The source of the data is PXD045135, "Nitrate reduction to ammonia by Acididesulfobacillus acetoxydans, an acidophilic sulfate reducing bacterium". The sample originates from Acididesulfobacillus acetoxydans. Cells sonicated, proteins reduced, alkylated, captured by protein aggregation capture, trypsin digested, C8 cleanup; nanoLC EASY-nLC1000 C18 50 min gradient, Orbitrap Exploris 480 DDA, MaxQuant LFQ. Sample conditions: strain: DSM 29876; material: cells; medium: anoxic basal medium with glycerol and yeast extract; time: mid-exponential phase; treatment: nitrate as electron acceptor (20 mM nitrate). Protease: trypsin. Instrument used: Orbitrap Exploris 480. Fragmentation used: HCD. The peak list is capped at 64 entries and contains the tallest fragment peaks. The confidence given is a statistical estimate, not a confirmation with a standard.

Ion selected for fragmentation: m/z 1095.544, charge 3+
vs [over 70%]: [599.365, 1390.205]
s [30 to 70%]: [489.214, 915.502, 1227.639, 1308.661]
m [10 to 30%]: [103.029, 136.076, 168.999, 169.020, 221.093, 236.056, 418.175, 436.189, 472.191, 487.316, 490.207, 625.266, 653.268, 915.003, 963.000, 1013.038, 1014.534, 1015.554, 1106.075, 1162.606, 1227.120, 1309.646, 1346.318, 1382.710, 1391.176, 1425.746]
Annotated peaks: imm Y = 136.076, b2 = 221.093, b4-H2O = 418.175, b4 = 436.189, b5-H2O = 489.214, y5 = 599.365, y17++ = 963.000, y9 = 1014.534, y21++ = 1162.606
Interpretation: GYNTAYYQNSVVNNEIQQAIQTADPAQRK, probability 0.60
Observed mass: 3283.610 Da